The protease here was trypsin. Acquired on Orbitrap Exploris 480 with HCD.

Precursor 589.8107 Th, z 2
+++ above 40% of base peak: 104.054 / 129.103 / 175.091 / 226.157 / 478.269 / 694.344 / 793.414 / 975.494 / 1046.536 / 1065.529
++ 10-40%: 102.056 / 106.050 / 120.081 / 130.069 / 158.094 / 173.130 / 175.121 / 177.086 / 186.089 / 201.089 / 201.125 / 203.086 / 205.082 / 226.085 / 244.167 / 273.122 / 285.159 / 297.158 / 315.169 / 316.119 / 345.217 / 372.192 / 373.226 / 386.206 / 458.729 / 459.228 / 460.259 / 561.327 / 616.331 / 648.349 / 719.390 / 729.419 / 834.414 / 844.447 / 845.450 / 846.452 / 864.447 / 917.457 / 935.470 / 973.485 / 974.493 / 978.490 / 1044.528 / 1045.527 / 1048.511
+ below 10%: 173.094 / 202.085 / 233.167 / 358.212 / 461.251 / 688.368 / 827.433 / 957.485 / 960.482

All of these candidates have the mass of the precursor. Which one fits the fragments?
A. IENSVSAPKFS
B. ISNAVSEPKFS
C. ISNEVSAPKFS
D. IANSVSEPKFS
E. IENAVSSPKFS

B
Matched b and y ions by option: 3 for A, 10 for B, 7 for C, 6 for D and 3 for E.

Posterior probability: 0.99
Interpreted peaks: imm. E = 102.056, y1 = 106.050, imm. F = 120.081, a2 = 173.130, b2 = 201.125, SNA internal = 273.122, NAV internal = 285.159, b3-H2O = 297.158, b3 = 315.169, a4 = 358.212, SNAV internal = 372.192, PKF internal = 373.226, b4 = 386.206, y4-H2O = 460.259, y4 = 478.269, y6 = 694.344, y7 = 793.414, y8 = 864.447, y9-H2O = 960.482, y9 = 978.490, y10 = 1065.529